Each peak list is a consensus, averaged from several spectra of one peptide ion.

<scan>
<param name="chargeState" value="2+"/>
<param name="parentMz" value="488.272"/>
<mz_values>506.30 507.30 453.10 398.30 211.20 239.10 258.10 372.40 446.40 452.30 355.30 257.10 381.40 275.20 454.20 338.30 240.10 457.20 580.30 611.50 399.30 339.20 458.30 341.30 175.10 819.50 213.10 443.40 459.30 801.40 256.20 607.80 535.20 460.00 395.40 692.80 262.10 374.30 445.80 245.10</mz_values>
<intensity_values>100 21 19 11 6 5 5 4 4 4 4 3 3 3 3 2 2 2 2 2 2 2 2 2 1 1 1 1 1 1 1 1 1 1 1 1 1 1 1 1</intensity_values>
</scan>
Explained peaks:
| m/z | ion |
|---|---|
| 239.10 | b_2-NH3 |
| 338.30 | b_3-NH3 |
| 355.30 | b_3 |
| 452.30 | b_4-H2O |
| 453.10 | b_4-NH3 |
| 454.20 | b_4-NH3 isotope |
| 506.30 | y_4 |
| 507.30 | y_4 isotope |
Best match: RVVDPFSR
Confidence: 99%
Molecular formula: C43H70N14O12; Theoretical neutral mass: 974.5298 Da; Share of listed intensity explained: 68%; Residues whose order the peaks leave open: R1-V3, P5-R8

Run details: The sample under study is from Schizosaccharomyces pombe. The fragments were produced by CID. Fragment m/z values are accurate only to about 0.5.